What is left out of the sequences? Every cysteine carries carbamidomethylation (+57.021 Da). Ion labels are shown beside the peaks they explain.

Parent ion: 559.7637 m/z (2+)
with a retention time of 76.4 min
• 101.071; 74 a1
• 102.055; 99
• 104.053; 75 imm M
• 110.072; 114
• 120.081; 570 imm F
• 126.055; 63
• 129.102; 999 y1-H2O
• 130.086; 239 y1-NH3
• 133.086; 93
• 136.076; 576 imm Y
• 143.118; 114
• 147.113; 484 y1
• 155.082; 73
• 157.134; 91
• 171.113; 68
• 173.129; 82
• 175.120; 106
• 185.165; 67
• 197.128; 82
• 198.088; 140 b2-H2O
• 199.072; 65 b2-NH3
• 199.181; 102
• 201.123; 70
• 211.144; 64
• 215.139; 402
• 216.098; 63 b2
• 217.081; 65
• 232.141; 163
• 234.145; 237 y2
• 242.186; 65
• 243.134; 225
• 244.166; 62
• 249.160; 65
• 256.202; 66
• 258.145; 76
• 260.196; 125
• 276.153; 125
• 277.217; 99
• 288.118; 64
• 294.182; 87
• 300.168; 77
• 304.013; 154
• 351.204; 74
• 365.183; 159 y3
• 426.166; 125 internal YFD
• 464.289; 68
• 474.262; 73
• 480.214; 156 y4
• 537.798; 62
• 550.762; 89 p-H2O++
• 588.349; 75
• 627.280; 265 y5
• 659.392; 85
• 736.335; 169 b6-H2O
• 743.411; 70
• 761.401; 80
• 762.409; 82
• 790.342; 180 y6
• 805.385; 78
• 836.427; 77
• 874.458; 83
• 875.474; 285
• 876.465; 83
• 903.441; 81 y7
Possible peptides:
1. QSLYFDMSK [0.99]
Calculated monoisotopic mass: 1117.5114 Da | Explained intensity: 51% | Backbone bonds with an ion: 7 of 8 | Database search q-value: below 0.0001 | Measured neutral mass: 1117.513 Da | Order not fixed by the main ion series: Q1-S2

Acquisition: Species sampled: Helicobacter cinaedi CCUG 18818 = ATCC BAA-847. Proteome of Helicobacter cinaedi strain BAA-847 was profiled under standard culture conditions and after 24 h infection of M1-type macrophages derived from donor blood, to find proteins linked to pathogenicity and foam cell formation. The protease here was trypsin. Run on Q Exactive HF.